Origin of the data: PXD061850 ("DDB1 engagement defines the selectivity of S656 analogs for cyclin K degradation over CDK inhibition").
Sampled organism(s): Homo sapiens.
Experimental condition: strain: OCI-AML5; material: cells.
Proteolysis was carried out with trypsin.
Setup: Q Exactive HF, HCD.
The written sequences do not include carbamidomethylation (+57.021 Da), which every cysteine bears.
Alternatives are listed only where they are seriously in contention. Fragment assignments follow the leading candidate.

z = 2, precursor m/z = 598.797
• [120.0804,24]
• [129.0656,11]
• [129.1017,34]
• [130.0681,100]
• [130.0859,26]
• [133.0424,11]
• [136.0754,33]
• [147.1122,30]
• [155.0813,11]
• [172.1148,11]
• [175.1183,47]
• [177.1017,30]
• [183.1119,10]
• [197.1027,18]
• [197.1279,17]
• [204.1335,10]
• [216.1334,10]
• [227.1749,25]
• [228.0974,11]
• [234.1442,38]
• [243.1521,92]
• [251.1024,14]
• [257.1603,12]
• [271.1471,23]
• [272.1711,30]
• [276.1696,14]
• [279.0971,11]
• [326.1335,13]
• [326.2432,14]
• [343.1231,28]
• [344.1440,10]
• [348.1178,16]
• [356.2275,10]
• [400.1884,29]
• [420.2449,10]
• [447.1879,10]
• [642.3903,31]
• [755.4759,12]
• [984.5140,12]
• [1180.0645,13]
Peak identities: y1 147.11, y2 234.14, y4 420.24, b2 271.15, b3 400.19, y1-H2O 129.10, y1-NH3 130.09, y2-H2O 216.13, a2 243.15, int EVD-H2O 326.13, int EVD 344.14, imm Y 136.08
Match: [Delta:H(2)C(2)]-IMEVDYSVSK, fairly high, 90%
Cleavages seen: 5 of 9; Protein: Insulin-like growth factor 2 mRNA-binding protein 2 (IGF2BP2, Q9Y6M1); Location: 68-77; Organism: Homo sapiens; Residues whose order the peaks leave open: I1-M2, V4-Y6, S7-V8